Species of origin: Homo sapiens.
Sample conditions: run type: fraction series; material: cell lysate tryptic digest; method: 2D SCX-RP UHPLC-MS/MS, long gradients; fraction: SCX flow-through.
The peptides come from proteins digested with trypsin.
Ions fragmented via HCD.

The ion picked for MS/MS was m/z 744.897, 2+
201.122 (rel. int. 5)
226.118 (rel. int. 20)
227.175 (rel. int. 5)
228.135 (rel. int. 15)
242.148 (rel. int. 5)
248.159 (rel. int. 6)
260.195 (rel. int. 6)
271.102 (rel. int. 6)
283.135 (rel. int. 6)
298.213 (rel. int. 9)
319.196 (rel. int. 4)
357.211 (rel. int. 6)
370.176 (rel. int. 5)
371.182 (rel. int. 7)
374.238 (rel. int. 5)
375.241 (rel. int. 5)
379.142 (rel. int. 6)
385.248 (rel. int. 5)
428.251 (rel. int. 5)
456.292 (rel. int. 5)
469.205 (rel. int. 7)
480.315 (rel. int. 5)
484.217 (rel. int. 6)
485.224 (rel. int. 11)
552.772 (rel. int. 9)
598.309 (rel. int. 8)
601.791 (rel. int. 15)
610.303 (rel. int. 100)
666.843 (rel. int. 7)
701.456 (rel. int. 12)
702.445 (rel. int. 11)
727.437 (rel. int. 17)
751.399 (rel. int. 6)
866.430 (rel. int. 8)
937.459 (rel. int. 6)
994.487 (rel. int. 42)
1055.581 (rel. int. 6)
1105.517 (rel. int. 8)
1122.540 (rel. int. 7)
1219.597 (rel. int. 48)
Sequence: [Carbamyl]-IIPQGADSTMLATK, secure, 99%
Modifications: carbamylation on the N-terminus; Calculated monoisotopic mass: 1487.7654 Da; Backbone bonds with an ion: 9 of 13; Species: Homo sapiens; Neutral mass: 1487.779 Da; Residues the ladder does not order: S8-L11, T13-K14
Peak identities: 610.303 y12(2+), 1219.597 y12, 994.487 y10, 226.118 internal PQ, 601.791 y12-NH3(2+), 552.772 y11-H2O(2+), 866.430 y8, 1105.517 y11-NH3, 469.205 internal PQGAD, 666.843 y13(2+), 1122.540 y11, 751.399 y7, 248.159 y2, 937.459 y9, 319.196 y3